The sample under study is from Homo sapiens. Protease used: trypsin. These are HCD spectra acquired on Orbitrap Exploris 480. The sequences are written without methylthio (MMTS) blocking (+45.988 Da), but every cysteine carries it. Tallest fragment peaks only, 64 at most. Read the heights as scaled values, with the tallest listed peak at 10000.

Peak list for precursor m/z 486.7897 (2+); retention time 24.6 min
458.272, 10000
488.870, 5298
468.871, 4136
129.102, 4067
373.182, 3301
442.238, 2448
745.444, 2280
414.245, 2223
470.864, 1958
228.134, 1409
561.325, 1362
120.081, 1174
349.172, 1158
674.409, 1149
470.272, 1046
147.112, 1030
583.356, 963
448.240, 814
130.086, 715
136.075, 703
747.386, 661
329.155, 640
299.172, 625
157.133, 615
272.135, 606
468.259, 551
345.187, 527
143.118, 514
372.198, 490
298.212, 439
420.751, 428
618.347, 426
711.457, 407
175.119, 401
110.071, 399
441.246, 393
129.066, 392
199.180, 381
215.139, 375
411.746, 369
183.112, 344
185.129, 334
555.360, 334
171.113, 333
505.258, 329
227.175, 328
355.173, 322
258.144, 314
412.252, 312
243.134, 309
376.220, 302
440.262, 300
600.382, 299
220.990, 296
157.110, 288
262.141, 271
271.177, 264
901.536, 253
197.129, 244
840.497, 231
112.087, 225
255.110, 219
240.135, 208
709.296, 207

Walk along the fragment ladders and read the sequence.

Precursor m/z 486.7897, charge 2+, neutral mass 971.565 Da.

y ions, from the C-terminus, starting at water plus a proton (19.018):
y1 147.112: +128.094 = K
y2 262.141: +115.029 = D
y3 349.172: +87.031 = S
y4 448.240: +99.068 = V
y5 561.325: +113.085 = L/I
y6 674.409: +113.084 = L/I
y7 745.444: +71.035 = A
y ion 901.536: +156.092 = a gap (could be R, or G + V, in either order)
Last y -> MH+ (whole peptide): 71.04 = A

b series, read from the N-terminus, starting from a proton (1.007):
b ion 129.066: +128.059 = a gap (could be Q, or A + G, in either order)
b ion 228.134: +99.068 = V
b ion 299.172: +71.038 = A
b ion 412.252: +113.080 = L/I

Between the cleavages of b 129.066 and y 901.536, by the precursor mass: 57.02 = G

Sequence matched: AGVAILVSDK (theoretical mass 971.565 Da). Telling L from I takes more than these masses.

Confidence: 0.99
Marked peaks: 129.066 (b2), 129.102 (y1-H2O), 130.086 (y1-NH3), 147.112 (y1), 228.134 (b3), 262.141 (y2), 271.177 (a4), 298.212 (internal AIL), 299.172 (b4), 349.172 (y3), 412.252 (b5), 414.245 (y8-NH3++), 448.240 (y4), 561.325 (y5), 674.409 (y6), 745.444 (y7), 901.536 (y9)
Looks chimeric with: IRAELKEIETQK [z=3] - 376.220 (y3), 470.272 (b4), 505.258 (y4), 583.356 (b5), 618.347 (y5), 747.386 (y6), 840.497 (b7)